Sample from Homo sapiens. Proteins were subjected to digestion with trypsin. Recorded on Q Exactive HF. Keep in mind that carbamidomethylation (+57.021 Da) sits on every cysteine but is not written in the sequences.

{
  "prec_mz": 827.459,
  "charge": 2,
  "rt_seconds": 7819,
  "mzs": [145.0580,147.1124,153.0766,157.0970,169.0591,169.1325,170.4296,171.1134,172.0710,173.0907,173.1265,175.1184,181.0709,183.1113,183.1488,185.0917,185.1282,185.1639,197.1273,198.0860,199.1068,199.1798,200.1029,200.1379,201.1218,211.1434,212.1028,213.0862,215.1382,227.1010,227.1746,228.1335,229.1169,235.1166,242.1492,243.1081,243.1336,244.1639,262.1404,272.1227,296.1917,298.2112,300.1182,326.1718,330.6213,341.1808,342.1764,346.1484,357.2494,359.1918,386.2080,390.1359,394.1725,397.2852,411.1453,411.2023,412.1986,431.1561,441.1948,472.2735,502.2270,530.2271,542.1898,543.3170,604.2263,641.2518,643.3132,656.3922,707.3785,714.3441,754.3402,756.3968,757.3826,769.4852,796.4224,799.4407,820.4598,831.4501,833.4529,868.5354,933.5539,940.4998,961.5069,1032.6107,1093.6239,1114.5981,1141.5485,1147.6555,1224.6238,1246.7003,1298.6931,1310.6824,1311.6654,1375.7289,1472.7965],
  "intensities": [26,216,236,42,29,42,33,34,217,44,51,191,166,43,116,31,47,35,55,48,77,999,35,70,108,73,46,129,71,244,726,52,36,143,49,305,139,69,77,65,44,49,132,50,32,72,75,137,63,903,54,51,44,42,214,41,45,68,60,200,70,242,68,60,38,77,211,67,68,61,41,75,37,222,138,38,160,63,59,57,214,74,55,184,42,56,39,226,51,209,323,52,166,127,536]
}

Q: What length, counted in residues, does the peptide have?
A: Residue count: 15.

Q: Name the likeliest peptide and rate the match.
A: LLEPSDMVLLAIPDK
Confidence: 0.99

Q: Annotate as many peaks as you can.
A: 147.1124 is y1+; 199.1798 is a2+; 227.1746 is b2+; 262.1404 is y2+; 298.2112 is int(LLA); 300.1182 is int(PSD); 326.1718 is int(IPD); 341.1808 is y3-H2O+; 359.1918 is y3+; 431.1561 is int(PSDM); 472.2735 is y4+; 530.2271 is int(PSDMV); 543.3170 is y5+; 643.3132 is int(PSDMVL); 656.3922 is y6+; 769.4852 is y7+; 868.5354 is y8+; 1114.5981 is y10+; 1298.6931 is y12+

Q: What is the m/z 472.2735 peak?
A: m/z 472.2735 corresponds to y4+, i.e. the last 4 residues (IPDK), charge 1+.

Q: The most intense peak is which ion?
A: m/z 199.1798 is labelled a2+, which refers to the first 2 residues (LL), charge 1+, minus CO.

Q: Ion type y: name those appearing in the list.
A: y1, y2, y3, y4, y5, y6, y7, y8, y10 and y12.

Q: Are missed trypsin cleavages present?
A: The peptide contains none.